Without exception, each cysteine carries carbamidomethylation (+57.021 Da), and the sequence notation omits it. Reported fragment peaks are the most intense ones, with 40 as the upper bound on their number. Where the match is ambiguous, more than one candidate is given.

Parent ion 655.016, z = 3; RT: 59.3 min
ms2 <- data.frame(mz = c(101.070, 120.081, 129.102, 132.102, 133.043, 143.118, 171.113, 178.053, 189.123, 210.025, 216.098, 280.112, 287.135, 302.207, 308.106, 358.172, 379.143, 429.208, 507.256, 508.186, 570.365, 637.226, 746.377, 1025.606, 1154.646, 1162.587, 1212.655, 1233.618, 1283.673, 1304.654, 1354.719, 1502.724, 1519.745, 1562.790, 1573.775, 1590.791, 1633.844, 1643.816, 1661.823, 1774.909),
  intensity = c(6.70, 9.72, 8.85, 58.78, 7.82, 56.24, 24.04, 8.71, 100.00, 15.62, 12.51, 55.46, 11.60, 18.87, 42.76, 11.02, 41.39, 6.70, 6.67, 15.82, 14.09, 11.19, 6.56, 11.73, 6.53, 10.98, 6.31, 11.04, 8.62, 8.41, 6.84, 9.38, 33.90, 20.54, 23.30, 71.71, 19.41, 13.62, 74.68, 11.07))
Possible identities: {"CFAEEGKKLVAASQAALGL": 0.99}
Mods: only the fixed ones
Chemical formula: C86H143N23O27S
Intensity explained: 80%
Backbone bonds with an ion: 12 of 18
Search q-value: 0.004
From protein: Albumin (ALB, P02768)
Position in protein: 591-609
Order not shown by the fragments: C1-F2, G6-V10, S13-Q14
Marked peaks: 101.070 [imm Q] | 120.081 [imm F] | 132.102 [y1] | 133.043 [a1] | 171.113 [y2-H2O] | 189.123 [y2] | 216.098 [internal SQ] | 280.112 [a2] | 287.135 [internal ASQ] | 302.207 [y3] | 308.106 [b2] | 358.172 [internal AASQ] | 379.143 [b3] | 508.186 [b4] | 637.226 [b5] | 1162.587 [b10] | 1233.618 [b11] | 1304.654 [b12] | 1502.724 [b14-NH3] | 1519.745 [b14] | 1562.790 [a15] | 1573.775 [b15-NH3] | 1590.791 [b15] | 1643.816 [b16-H2O] | 1661.823 [b16] | 1774.909 [b17]

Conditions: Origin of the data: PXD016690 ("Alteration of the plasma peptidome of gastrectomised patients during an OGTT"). In terms of species, the sample is from Homo sapiens. The sample: material: blood plasma; extract: acetonitrile precipitation and HLB solid-phase extraction (peptides). No protease step here; the peptides were measured undigested. The mass spectrometer was Q Exactive.